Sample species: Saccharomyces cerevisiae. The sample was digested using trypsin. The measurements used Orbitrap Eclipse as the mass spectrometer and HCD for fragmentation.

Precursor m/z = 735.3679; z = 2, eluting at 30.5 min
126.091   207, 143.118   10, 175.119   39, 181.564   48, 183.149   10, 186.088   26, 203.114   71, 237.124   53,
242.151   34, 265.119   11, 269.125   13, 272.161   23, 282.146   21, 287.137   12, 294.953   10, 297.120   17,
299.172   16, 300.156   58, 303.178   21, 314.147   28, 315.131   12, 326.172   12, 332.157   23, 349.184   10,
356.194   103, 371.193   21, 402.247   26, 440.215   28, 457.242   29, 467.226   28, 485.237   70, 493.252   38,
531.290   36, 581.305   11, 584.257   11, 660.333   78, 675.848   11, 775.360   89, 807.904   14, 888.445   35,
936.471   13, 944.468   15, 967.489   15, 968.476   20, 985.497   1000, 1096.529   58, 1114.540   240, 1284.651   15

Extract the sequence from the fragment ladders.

The precursor has m/z 735.3679 and charge 2+, which gives a neutral mass of 1468.721 Da.

y ladder from the C-terminus, baseline water + proton = 19.018:
y1 175.119: +156.101 = R
y2 303.178: +128.059 = Q
y3 402.247: +99.069 = V
y4 531.290: +129.043 = E
y5 660.333: +129.043 = E
y6 775.360: +115.027 = D
y7 888.445: +113.085 = L/I
y8 985.497: +97.052 = P
y9 1114.540: +129.043 = E
y ion 1284.651: +170.111 = possibly A + V, or G + L/I (order not shown)
Last y ion to whole peptide (MH+): 185.08 = possibly A + N, or G + Q (order not shown)

The b series is read from the N-terminus and starts from a proton (1.007):
b ion 186.088: +185.081 = possibly A + N, or G + Q (order not shown)
b ion 356.194: +170.106 = possibly A + V, or G + L/I (order not shown)
b ion 485.237: +129.043 = E

Combined: {185.081}{170.106}EPLDEEVQR. These steps give only the mass of each gap. L = Leu or Ile.

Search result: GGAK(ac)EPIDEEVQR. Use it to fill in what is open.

185.081 Da is GGA, whose residues add up to 185.080.
170.106 Da is K(ac), whose residues add up to 170.106.
The whole peptide comes to 1468.716 Da, against 1468.721 measured.

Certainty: secure
Interpreted peaks: y(1) +R (175.119); y(2) +Q (303.178); y(3) +V (402.247); y(4) +E (531.290); y(5) +E (660.333); y(6) +D (775.360); y(7) +I (888.445); y(8) +P (985.497); y(8) 2+ (493.252); y(9) +E (1114.540); y(10) +K(ac) (1284.651); b(3) +GGA (186.088); b(4) +K(ac) (356.194); b(5) +E (485.237); y(8)-H2O (967.489); y(8)-NH3 (968.476); y(9)-H2O (1096.529); b(5)-H2O (467.226); a(5) (457.242); internal AK(ac) (242.151); internal K(ac)E-CO (272.161); internal K(ac)E-H2O (282.146); internal GAK(ac) (299.172); internal K(ac)E (300.156); internal PID (326.172); internal AK(ac)E (371.193); internal PIDEE (584.257); Imm-K(ac)-NH3 (126.091); Imm-K(ac) (143.118)